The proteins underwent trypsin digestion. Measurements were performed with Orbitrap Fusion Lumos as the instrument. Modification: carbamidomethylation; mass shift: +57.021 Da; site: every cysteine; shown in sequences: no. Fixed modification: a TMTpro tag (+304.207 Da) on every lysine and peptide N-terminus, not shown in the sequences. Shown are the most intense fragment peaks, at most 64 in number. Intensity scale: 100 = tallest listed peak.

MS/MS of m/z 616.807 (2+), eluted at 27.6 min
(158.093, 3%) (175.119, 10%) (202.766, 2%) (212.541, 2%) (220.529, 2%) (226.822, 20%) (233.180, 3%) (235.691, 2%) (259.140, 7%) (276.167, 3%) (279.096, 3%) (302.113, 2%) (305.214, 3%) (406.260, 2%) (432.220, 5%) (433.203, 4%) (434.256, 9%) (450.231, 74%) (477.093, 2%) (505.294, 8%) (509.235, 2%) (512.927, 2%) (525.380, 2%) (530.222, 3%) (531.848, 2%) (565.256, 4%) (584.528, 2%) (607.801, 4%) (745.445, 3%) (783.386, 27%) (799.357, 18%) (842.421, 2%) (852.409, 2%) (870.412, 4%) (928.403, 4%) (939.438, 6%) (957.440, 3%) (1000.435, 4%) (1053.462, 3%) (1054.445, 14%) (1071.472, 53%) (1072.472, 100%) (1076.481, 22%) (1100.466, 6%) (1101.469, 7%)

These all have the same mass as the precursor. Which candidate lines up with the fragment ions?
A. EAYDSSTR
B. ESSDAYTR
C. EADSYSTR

The answer is A.

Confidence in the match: secure
Assignments:
y1-NH3 158.093
y1 175.119
y2-NH3 259.140
y2 276.167
YD internal 279.096
intact tag 305.214
a1 406.260
y4-H2O 432.220
y4-NH3 433.203
b1 434.256
y4 450.231
b2 505.294
y5 565.256
precursor-H2O++ 607.801
b4 783.386
y7 799.357
a5 842.421
b5-H2O 852.409
b5 870.412
b6-H2O 939.438
b6 957.440